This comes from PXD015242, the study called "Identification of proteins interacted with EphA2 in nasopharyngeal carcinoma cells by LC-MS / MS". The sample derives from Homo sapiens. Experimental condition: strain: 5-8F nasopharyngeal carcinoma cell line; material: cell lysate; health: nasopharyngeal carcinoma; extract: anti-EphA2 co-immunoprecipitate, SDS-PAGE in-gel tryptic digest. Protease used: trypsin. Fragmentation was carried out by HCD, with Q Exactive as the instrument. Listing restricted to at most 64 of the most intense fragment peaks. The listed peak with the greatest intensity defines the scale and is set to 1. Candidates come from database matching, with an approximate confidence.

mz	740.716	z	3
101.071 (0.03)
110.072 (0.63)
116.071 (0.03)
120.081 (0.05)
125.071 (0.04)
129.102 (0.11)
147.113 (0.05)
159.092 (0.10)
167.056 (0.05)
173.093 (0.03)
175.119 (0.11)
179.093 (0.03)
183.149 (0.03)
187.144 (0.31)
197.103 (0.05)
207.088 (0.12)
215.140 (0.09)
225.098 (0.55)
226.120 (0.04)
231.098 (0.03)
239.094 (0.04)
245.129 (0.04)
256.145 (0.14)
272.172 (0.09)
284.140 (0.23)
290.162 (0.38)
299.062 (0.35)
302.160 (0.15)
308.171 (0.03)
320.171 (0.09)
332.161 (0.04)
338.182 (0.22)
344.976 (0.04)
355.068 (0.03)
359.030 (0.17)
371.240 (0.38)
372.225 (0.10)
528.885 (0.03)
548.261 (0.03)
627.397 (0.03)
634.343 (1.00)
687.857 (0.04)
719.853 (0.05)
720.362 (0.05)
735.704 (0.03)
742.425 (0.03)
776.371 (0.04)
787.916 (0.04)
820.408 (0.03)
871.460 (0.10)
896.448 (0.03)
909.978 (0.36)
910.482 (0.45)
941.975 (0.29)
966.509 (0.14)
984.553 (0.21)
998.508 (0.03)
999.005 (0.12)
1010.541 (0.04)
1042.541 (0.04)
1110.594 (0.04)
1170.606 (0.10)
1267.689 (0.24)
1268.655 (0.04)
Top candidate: HSLPFSLPSQM(+15.99)E(+14.02)PRPDVPR
Confidence: 20%
Other possibilities: HSLPFSLPSQM(+15.99)EPRPD(+14.02)VPR (10%); HSLPFSLPSQM(+15.99)EPR(+14.02)PDVPR (5%)
Positional isomers that this scan does not fully resolve.
Measured neutral mass: 2219.126 Da
Fragment annotation for the first candidate: y1 175.12 | y2 272.17 | y3 371.24 | y12 2+ 719.85 | y16 2+ 941.98 | y17 2+ 998.51 | b2 225.10 | b3 338.18 | b9 966.51 | y12-CH4SO 2+ 687.86 | y16-CH4SO 2+ 909.98 | b2-H2O 207.09 | b3-H2O 320.17 | a2 197.10 | int PFS 332.16 | imm Q 101.07 | imm H 110.07 | imm F 120.08 | y16-CH4SO 2+ 13C 910.48